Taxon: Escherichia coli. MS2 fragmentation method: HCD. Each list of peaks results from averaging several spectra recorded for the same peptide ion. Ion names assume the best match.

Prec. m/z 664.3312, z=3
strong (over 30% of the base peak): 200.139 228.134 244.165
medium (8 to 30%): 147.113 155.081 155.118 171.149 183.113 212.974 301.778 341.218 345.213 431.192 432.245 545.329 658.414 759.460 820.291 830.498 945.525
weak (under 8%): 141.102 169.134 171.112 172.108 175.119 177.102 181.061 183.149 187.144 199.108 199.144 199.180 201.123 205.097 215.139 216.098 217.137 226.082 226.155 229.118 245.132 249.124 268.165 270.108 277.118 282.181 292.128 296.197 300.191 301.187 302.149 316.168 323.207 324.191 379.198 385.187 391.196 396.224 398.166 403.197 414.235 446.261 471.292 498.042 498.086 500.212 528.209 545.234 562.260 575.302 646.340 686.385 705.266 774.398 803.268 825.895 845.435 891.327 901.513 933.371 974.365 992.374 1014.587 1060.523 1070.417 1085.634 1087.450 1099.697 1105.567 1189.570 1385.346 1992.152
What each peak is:
147.113,y1 +K
244.165,y2 +P
345.213,y3 +T
432.245,y4 +S
545.329,y5 +L
658.414,y6 +I
759.460,y7 +T
830.498,y8 +A
945.525,y9 +D
825.895,y15++
228.134,b2 +NI
341.218,b3 +I
226.155,y2-H2O
414.235,y4-H2O
323.207,b3-H2O
324.191,b3-NH3
200.139,a2
155.081,int(PG)
171.112,int(TP-CO)
177.102,int(GF-CO)
183.113,int(LS-H2O)
187.144,int(TI-CO)
199.108,int(TP)
201.123,int(LS)
205.097,int(GF)
215.139,int(TI)
249.124,int(FE-CO)
268.165,int(IPG)
277.118,int(FE)
302.149,int(PGF)
431.192,int(PGFE)
Putative IDs:
* NIIPGFEN[+0.9840]C[+57.0215]DATILSTPK - 0.99
Calculated mass: 1989.9717 Da | Matched intensity: 65% | Protein: (S)-ureidoglycine aminohydrolase (allE, P75713) | Protein positions: 37-54